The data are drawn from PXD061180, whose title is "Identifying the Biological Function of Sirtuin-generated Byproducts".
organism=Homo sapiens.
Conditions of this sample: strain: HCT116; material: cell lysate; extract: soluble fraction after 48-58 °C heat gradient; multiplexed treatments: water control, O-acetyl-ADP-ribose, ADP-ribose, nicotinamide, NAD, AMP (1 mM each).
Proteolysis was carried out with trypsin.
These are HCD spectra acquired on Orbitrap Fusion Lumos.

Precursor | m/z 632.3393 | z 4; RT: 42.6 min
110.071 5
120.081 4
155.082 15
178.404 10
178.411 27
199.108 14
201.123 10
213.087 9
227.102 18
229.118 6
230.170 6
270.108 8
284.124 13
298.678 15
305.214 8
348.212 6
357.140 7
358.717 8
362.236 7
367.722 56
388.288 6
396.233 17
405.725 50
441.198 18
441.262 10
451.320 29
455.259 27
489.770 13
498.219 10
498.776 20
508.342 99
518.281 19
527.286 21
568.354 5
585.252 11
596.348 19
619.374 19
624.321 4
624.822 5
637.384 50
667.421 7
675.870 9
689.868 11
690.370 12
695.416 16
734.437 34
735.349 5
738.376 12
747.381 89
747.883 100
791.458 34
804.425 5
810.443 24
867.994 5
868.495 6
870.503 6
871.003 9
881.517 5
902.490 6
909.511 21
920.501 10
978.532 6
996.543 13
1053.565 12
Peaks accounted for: y(1) 451.32; y(2) 508.34; y(3) 637.38; y(4) 734.44; y(4)²⁺ 367.72; y(5) 791.46; y(5)²⁺ 396.23; y(6) 920.50; b(1) 362.24; b(3) 596.35; b(3)²⁺ 298.68; b(4) 695.42; b(4)²⁺ 348.21; b(5) 810.44; b(5)²⁺ 405.73; b(6) 909.51; b(6)²⁺ 455.26; b(7) 996.54; b(7)²⁺ 498.78; b(8) 1053.57; b(8)²⁺ 527.29; b(11)²⁺ 689.87; b(12)²⁺ 747.38; y(3)-H2O 619.37; y(4)-H2O²⁺ 358.72; y(6)-H2O 902.49; b(7)-H2O 978.53; b(7)-H2O²⁺ 489.77; b(8)-H2O²⁺ 518.28; b(10)-H2O²⁺ 624.32; b(12)-H2O²⁺ 738.38; a(3) 568.35; a(4) 667.42; a(6) 881.52; internal GP 155.08; internal PE-CO 199.11; internal DI-CO 201.12; internal PD 213.09; internal PE 227.10; internal DI 229.12; internal GPD 270.11; internal EGP 284.12; internal SGPD 357.14; internal PDID 441.20; immonium H 110.07; tag ion 305.21; b(10)-H2O²⁺ M+1 624.82; b(11)²⁺ M+1 690.37; b(12)²⁺ M+1 747.88
ID: [TMTpro]-GPHVDVSGPDIDIEGPEGK[TMTpro] (0.99)
Explained intensity: 89%
Cleavages seen: 15 of 18
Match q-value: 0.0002
Protein match: Neuroblast differentiation-associated protein AHNAK (AHNAK, Q09666)
Position in protein: 2417-2435
Neutral mass: 2525.328 Da